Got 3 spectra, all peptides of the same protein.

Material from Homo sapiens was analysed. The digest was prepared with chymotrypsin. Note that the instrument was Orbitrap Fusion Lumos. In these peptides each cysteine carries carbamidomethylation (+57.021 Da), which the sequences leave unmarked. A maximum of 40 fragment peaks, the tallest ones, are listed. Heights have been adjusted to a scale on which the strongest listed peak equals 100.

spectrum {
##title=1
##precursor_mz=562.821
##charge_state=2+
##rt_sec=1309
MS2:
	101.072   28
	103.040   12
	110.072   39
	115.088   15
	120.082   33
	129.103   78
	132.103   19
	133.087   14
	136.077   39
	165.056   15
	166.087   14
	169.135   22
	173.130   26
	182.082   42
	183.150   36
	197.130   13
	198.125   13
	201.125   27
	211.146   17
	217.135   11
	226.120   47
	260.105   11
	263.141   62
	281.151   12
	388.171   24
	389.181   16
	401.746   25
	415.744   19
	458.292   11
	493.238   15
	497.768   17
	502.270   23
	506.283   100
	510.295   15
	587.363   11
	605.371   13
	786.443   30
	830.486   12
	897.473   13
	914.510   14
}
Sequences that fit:
1. LPQYLKTVY - 0.99
Fragment assignments: 182.08 y1 | 281.15 y2 | 510.30 y4 | 786.44 y6 | 914.51 y7 | 506.28 y8++ | 211.15 b2 | 502.27 b4 | 263.14 y2-H2O | 605.37 y5-H2O | 897.47 y7-NH3 | 497.77 y8-NH3++ | 183.15 a2 | 389.18 internal PQY | 101.07 Imm-Q | 136.08 Imm-Y

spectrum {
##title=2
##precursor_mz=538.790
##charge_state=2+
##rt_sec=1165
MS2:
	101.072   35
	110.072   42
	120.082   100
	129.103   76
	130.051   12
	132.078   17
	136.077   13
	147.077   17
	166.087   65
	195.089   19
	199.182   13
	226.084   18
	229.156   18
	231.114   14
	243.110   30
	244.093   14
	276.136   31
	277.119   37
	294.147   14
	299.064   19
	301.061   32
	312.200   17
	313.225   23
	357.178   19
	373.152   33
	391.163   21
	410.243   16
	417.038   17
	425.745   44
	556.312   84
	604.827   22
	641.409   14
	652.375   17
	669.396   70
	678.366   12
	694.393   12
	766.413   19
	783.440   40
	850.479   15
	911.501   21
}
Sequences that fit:
1. KALNEINQF - 0.99
Fragment assignments: 166.09 y1 | 294.15 y2 | 313.23 b3 | 556.31 b5 | 669.40 b6 | 783.44 b7 | 911.50 b8 | 276.14 y2-H2O | 277.12 y2-NH3 | 391.16 y3-NH3 | 410.24 b4-NH3 | 652.38 b6-NH3 | 766.41 b7-NH3 | 641.41 a6 | 226.08 internal NE-H2O | 243.11 internal NQ | 244.09 internal NE | 357.18 internal LNE | 101.07 Imm-Q | 120.08 Imm-F

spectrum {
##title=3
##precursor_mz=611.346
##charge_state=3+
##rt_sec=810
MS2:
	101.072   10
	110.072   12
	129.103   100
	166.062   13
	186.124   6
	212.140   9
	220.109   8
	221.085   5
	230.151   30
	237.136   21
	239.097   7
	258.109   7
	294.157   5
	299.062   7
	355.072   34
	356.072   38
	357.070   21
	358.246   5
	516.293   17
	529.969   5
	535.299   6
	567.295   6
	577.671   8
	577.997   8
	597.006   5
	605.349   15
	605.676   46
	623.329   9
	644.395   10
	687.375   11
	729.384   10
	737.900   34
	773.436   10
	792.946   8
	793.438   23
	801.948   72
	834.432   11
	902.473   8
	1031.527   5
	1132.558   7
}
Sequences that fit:
1. TKKTKLTEEEKNRLN - 0.99
Fragment assignments: 516.29 y4 | 644.40 y5 | 773.44 y6 | 902.47 y7 | 1031.53 y8 | 1132.56 y9 | 623.33 y10++ | 687.38 y11++ | 737.90 y12++ | 801.95 y13++ | 577.67 y14+++ | 230.15 b2 | 358.25 b3 | 729.38 y12-NH3++ | 792.95 y13-H2O++ | 793.44 y13-NH3++ | 212.14 b2-H2O | 605.35 prec-H2O+++ | 605.68 prec-NH3+++ | 578.00 y14+++ M+1

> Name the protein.
Alpha-S2-casein (CSN1S2, P02663, Bos taurus).

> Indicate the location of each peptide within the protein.
KALNEINQF (95-103), TKKTKLTEEEKNRLN (163-177), LPQYLKTVY (191-199).

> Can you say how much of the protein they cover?
33 of the 222 residues, or 15%.